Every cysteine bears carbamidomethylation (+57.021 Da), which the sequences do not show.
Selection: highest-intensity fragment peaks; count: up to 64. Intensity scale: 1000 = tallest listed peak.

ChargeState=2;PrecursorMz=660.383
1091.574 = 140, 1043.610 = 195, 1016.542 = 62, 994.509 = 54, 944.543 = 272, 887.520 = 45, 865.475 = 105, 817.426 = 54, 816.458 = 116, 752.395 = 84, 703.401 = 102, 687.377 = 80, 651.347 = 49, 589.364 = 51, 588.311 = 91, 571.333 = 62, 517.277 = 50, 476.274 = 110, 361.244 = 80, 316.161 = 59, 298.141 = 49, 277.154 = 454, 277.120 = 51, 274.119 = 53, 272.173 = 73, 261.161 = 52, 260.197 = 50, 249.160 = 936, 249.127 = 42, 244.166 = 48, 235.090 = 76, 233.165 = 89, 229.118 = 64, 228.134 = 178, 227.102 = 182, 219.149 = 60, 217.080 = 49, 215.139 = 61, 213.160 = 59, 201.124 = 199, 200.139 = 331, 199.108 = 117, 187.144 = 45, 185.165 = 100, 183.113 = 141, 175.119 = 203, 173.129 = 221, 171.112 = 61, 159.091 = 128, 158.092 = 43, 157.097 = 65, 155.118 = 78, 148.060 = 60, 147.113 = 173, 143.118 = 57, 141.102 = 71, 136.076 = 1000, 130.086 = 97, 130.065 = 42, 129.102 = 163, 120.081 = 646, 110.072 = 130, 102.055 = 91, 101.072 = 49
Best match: YLVGALNLDTLK
Assignment confidence: 99%
Next best: none found
Modifications: none; Elemental formula: C61H102N14O18; Calculated monoisotopic mass: 1318.7497 Da; Share of listed intensity explained: 55%; Cleavages seen: 8 of 11; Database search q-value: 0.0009; Protein's organism: Caenorhabditis elegans; Measured neutral mass: 1318.751 Da
Explained peaks:
129.102	y1-H2O
130.086	y1-NH3
136.076	imm. Y
147.113	y1
157.097	int VG
185.165	int LV-CO
187.144	int TL-CO
200.139	int LN-CO
201.124	int LD-CO
213.160	int LV
215.139	int TL
217.080	int DT
228.134	int LN
229.118	int LD
249.160	a2
260.197	y2
277.154	b2
361.244	y3
476.274	y4
703.401	y6
887.520	y8
944.543	y9
1043.610	y10

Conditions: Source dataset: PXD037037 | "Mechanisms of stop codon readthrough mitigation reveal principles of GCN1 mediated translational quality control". Species listed for the study: Caenorhabditis elegans and Homo sapiens. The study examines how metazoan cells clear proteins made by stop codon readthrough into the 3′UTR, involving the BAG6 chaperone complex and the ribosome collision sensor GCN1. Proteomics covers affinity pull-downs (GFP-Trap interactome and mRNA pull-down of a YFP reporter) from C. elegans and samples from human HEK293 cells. The protein sample was treated with trypsin for digestion. Measured on Q Exactive HF (HCD).